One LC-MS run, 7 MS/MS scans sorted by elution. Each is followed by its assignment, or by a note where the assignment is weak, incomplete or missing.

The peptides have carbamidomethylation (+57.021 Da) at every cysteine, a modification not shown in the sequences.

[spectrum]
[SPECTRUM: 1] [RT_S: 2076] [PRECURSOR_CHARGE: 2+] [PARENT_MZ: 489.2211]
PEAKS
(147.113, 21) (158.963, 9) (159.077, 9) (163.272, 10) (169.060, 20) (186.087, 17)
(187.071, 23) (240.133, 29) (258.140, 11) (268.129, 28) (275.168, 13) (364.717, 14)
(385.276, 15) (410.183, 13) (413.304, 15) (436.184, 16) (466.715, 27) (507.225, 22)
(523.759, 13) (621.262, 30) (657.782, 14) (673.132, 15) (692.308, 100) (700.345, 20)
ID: EGVANACQ(+0.98)K
Confidence: 90%
Could also be: EGVAN(+0.98)ACQK [10%]
Explained peaks (first sequence): y1 = 147.11 | a2 = 159.08 | b2-H2O = 169.06 | internal AN = 186.09 | b2 = 187.07 | a3 = 258.14 | b3-H2O = 268.13 | y3 = 436.18 | y4 = 507.23 | y5 = 621.26 | y6 = 692.31

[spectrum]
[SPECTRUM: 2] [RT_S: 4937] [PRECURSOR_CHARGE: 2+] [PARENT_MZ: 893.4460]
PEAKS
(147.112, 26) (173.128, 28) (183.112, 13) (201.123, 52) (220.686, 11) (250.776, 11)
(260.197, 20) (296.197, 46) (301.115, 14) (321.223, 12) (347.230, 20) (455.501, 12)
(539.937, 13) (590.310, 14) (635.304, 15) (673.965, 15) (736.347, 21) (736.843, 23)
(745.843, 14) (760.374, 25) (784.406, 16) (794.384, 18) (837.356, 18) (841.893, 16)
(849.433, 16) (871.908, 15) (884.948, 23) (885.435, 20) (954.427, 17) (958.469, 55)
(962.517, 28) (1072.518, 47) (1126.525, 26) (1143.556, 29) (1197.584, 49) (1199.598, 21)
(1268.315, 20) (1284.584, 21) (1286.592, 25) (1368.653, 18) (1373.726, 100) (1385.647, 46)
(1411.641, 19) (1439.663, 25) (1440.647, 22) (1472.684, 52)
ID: VTLSTSATANVENESLK with a sodium ion in place of a proton (+21.982 Da); the site is not settled
Confidence: 90%
Explained peaks: y1 = 147.11 | a2 = 173.13 | b2-H2O = 183.11 | b2 = 201.12 | y2 = 260.20 | b3-H2O = 296.20 | y3 = 347.23 | y5 = 590.31 | y14^2+ = 736.84 | parent-NH3^2+ = 884.95 | y10 = 1126.53 | y11 = 1197.58 | y12 = 1284.58 | y13-NH3 = 1368.65 | y13 = 1385.65 | b14 = 1439.66 | y14 = 1472.68

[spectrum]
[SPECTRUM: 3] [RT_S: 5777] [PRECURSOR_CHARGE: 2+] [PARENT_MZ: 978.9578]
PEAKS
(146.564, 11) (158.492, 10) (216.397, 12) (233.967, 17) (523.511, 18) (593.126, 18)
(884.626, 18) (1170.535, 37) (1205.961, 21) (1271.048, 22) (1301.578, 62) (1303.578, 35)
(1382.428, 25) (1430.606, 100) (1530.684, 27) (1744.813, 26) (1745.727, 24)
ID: LPSQVEMSANNYNNFAR as its M+2 isotope
Confidence: 60%
Could also be: anything else [40%]
Explained peaks: y10 = 1170.54 | y11 = 1301.58 | y12 = 1430.61

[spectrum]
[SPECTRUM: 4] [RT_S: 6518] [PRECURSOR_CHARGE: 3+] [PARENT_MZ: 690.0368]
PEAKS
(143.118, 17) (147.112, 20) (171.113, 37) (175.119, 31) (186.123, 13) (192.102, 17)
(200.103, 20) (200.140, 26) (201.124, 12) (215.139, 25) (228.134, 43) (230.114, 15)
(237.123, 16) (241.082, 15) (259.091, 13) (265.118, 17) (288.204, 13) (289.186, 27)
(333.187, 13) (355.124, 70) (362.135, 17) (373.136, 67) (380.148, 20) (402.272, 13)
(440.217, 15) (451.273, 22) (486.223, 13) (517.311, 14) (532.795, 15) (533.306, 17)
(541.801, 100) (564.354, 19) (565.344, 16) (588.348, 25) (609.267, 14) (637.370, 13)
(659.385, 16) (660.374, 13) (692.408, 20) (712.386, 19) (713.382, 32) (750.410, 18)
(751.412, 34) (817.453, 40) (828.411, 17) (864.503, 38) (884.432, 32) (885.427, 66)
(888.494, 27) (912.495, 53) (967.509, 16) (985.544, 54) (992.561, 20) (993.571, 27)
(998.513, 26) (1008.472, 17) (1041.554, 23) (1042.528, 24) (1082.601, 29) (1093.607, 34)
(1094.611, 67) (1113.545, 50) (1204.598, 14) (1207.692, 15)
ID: IDGNLVEATAPPAGTAAAIASR as its M+2 isotope
Confidence: 90%
Explained peaks: y1 = 175.12 | a2 = 201.12 | internal AGT = 230.11 | y3 = 333.19 | y5 = 517.31 | y12-H2O^2+ = 532.80 | y12^2+ = 541.80 | y6 = 588.35 | y7 = 659.39 | y9 = 817.45 | y10 = 888.49 | y11 = 985.54 | y12 = 1082.60

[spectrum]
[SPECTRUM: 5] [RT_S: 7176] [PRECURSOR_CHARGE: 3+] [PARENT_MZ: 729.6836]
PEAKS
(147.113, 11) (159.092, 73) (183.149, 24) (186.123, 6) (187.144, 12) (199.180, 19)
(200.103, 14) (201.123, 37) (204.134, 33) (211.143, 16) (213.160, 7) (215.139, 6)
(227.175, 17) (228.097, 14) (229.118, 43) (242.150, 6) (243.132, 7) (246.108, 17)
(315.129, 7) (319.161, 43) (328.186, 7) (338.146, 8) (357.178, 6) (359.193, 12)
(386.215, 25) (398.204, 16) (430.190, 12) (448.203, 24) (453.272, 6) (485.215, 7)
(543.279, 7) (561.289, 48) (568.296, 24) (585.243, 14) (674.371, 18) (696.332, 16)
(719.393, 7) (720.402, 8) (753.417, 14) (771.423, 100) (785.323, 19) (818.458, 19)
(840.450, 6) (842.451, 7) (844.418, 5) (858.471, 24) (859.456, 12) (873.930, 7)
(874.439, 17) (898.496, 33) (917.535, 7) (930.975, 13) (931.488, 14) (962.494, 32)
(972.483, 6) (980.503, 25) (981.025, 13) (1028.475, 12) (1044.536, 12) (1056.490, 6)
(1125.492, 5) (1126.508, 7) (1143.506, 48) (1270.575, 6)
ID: SGTLAEHFNADWSPILEN(+0.98)GK
Confidence: 99%
Explained peaks: y1 = 147.11 | imm(W) = 159.09 | internal PI-CO = 183.15 | y2-H2O = 186.12 | internal TL-CO = 187.14 | internal IL-CO = 199.18 | y2 = 204.13 | internal PI = 211.14 | internal TL = 215.14 | internal IL = 227.18 | b3-H2O = 228.10 | internal LE = 243.13 | b3 = 246.11 | y3 = 319.16 | internal AEH = 338.15 | b4 = 359.19 | y7^2+ = 386.22 | y4-H2O = 430.19 | y4 = 448.20 | internal PILE = 453.27 | internal AEHF = 485.22 | y5-H2O = 543.28 | y5 = 561.29 | internal PILEN(+0.98) = 568.30 | y6 = 674.37 | b7 = 696.33 | y7-H2O = 753.42 | y7 = 771.42 | y8-H2O = 840.45 | b10 = 1028.48 | y9 = 1044.54 | b11-H2O = 1125.49 | b11 = 1143.51

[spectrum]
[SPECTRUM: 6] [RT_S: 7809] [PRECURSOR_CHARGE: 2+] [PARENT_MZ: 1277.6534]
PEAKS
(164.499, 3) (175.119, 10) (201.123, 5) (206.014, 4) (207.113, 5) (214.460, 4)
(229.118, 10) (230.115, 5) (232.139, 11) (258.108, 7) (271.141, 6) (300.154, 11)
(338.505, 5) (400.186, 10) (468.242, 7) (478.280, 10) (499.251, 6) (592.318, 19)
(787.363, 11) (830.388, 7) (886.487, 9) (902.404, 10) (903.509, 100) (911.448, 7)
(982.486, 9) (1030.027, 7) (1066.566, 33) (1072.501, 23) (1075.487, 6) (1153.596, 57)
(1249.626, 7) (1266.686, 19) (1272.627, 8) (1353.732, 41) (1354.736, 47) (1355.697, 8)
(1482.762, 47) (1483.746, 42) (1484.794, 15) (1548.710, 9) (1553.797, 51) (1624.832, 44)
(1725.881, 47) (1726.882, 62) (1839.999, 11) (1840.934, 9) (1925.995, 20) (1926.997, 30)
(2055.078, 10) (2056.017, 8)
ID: VEAAQESLTAAESLSYPTLNFVGR as its M+1 isotope
Confidence: 99%
Explained peaks: y1 = 175.12 | a2 = 201.12 | b2 = 229.12 | internal QE-CO = 230.12 | y2 = 232.14 | internal QE = 258.11 | internal AAQ = 271.14 | b3 = 300.15 | y4 = 478.28 | b5 = 499.25 | y5 = 592.32 | y8-NH3 = 886.49 | y8 = 903.51 | b9-H2O = 911.45 | b10-H2O = 982.49 | y9 = 1066.57 | y10 = 1153.60 | y11 = 1266.69 | y12 = 1353.73 | y12 isotope = 1354.74 | y13 = 1482.76 | y14 = 1553.80 | y15 = 1624.83 | y16 = 1725.88 | y16 isotope = 1726.88 | y18 = 1926.00 | y18 isotope = 1927.00

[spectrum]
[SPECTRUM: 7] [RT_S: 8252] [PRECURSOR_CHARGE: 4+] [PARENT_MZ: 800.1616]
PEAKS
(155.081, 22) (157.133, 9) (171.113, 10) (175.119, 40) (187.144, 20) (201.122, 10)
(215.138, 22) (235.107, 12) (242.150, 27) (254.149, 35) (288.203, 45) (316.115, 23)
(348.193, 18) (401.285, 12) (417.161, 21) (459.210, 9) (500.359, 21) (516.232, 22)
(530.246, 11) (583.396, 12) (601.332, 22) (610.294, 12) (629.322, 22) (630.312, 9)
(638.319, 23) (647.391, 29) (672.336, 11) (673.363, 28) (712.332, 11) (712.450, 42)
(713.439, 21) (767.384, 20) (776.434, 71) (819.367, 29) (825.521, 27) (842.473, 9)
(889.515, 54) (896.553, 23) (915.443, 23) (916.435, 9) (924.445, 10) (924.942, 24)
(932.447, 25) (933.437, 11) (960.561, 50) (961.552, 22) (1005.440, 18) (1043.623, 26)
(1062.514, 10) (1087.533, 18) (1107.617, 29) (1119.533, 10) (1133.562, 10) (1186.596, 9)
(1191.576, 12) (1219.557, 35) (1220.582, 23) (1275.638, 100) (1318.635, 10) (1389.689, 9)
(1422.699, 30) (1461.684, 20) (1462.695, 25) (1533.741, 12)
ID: ITDEAVTLDGNHPLAGQDLEFAIEM(+15.99)VLIR as its M+1 isotope
Confidence: 95%
Explained peaks: internal AV = 171.11 | y1 = 175.12 | a2 = 187.14 | internal VT = 201.12 | b2 = 215.14 | internal LAG = 242.15 | y2 = 288.20 | internal DEA = 316.12 | y3 = 401.29 | internal TDEA = 417.16 | b4 = 459.21 | y4 = 500.36 | b5 = 530.25 | y5-CH4SO = 583.40 | b6 = 629.32 | y5 = 647.39 | y6 = 776.43 | y7-CH4SO = 825.52 | y7 = 889.52 | y8-CH4SO = 896.55 | b18-H2O^2+ = 915.44 | b18^2+ = 924.45 | b18^2+ isotope = 924.94 | y8 = 960.56 | y9-CH4SO = 1043.62 | y9 = 1107.62 | b24^2+ = 1275.64 | b26-H2O^2+ = 1389.69 | y28-NH3^2+ = 1533.74

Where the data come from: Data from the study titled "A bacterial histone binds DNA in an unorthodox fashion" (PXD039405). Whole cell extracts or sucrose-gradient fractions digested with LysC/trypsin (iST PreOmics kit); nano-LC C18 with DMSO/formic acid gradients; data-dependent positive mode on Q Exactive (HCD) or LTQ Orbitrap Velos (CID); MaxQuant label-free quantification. The sample: organism: Bdellovibrio bacteriovorus; material: cells; extract: whole cell extract; method: Q Exactive, HCD, 120 min gradient. Enzyme: trypsin. How were the ions fragmented? By HCD.